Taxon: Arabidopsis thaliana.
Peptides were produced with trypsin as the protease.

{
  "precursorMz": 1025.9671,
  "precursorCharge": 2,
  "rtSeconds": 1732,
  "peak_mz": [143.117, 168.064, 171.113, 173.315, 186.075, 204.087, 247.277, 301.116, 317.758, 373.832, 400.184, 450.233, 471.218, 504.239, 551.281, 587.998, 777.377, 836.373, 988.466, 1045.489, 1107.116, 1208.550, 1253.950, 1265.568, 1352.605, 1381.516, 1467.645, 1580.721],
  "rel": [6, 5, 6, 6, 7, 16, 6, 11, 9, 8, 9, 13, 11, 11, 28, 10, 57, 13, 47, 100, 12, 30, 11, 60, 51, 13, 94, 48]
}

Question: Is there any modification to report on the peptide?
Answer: Negative.

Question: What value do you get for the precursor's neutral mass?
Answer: 2049.920 Da, where the mass equals 2 times (m/z − 1.00728).

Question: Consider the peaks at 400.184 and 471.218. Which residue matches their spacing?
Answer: Observed difference: 71.034. Matching residue: alanine (A). Residue mass: 71.037.

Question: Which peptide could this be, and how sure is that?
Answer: {"AVNDALDSGYGPNPETTSSR": "99%"}

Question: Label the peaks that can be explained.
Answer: 1045.489 y10 | 1467.645 y14 | 1265.568 y12 | 777.377 y7 | 1352.605 y13 | 1580.721 y15 | 988.466 y9 | 1208.550 y11 | 551.281 y5 | 450.233 y4 | 471.218 b5 | 301.116 internal NDA | 400.184 b4 | 171.113 b2 | 143.117 a2

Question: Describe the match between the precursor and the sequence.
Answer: The calculated m/z equals 1025.9692; accordingly, the error equals -2.1 ppm.